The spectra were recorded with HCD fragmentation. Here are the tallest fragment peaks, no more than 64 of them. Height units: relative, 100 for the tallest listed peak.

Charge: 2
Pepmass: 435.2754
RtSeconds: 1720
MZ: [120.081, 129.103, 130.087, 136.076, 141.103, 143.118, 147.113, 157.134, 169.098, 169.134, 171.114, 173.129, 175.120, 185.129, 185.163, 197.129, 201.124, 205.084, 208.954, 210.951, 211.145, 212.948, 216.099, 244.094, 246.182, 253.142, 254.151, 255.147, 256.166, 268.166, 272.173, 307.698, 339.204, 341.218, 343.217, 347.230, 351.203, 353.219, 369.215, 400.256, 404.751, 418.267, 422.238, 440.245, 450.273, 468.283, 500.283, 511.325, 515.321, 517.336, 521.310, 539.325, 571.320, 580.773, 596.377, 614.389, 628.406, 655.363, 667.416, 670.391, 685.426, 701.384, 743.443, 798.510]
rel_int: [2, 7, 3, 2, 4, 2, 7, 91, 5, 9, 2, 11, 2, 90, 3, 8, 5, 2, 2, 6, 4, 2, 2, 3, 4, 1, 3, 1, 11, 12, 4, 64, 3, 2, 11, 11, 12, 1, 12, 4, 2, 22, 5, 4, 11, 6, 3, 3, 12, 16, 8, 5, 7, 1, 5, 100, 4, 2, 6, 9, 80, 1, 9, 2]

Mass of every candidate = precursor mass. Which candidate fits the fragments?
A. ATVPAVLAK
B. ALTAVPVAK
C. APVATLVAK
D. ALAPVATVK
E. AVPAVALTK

Candidate D: ALAPVATVK. Compare the matched b and y ions: 5 for A, 5 for B, 6 for C, 13 for D and 5 for E.

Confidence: 99%
Fragment ions: y1 147.113, y2 246.182, y3 347.230, y4 418.267, y5 517.336, y6 614.389, y6++ 307.698, y7 685.426, y7++ 343.217, y8 798.510, b2 185.129, b3 256.166, b4 353.219, y1-H2O 129.103, y1-NH3 130.087, y4-H2O 400.256, y4-NH3++ 201.124, y6-H2O 596.377, y7-H2O 667.416, a2 157.134, int. AP-CO 141.103, int. VA-CO 143.118, int. AP 169.098, int. PV-CO 169.134, int. VA 171.114, int. PV 197.129, int. APV 268.166, int. APVA 339.204, int. PVAT 369.215, int. PVATV 468.283